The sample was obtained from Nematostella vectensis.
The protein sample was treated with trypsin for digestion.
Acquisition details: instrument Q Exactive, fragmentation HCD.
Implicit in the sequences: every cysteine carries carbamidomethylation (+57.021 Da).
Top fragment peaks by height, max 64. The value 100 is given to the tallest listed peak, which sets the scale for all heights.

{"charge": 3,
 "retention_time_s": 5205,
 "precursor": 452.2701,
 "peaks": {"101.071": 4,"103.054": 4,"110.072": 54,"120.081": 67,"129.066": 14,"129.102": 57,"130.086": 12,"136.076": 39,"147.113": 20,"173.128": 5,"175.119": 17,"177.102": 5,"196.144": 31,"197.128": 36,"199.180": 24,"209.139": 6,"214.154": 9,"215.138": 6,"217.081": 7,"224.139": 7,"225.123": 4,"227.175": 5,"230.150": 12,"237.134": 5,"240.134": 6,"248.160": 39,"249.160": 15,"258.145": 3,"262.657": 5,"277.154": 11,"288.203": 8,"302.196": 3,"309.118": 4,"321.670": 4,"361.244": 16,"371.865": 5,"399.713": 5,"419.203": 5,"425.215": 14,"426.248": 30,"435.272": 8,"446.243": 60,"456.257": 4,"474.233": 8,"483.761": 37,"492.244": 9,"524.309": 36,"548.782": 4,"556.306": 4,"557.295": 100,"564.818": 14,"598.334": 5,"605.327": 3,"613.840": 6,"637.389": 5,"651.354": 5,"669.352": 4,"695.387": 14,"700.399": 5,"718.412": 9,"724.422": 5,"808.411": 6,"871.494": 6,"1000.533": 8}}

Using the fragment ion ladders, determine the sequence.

With a charge of 3+, the precursor at m/z 452.2701 amounts to 1353.788 Da as a neutral molecule.

From the C-terminus, the y series, with water plus one proton (19.018) as its origin:
y1 147.113: +128.095 = K
y2 248.160: +101.047 = T
y3 361.244: +113.084 = L/I
y4 524.309: +163.065 = Y
y5 637.389: +113.080 = L/I
y6 724.422: +87.033 = S
y7 871.494: +147.072 = F
y8 1000.533: +129.039 = E
What is left from the last y ion to MH+: 354.26 = a gap of unknown composition

b series, read from the N-terminus, beginning at a proton (1.007):
b2 227.175: +226.168 = perhaps L/I + L/I
b? 718.412: +491.237 = a gap of unknown composition

The complement of y 1000.533 lies 128.10 from b 227.175: K

What the steps support is [gap 226.168]KEFSLYLTK; they leave the rest open. L = Leu or Ile.

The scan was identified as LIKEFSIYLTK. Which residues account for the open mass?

226.168: LI, 226.168 by calculation
Calculated mass 1353.791 Da; observed 1353.788 Da.

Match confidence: 0.99
Peak assignments: 120.081 = imm. F; 129.102 = y1-H2O; 136.076 = imm. Y; 248.160 = y2; 524.309 = y4; 199.180 = a2; 147.113 = y1; 361.244 = y3; 564.818 = y9++; 130.086 = y1-NH3; 230.150 = y2-H2O; 718.412 = b6; 492.244 = int KEFS; 1000.533 = y8; 871.494 = y7; 724.422 = y6; 700.399 = b6-H2O; 637.389 = y5; 227.175 = b2; 262.657 = y4++; 556.306 = y9-NH3++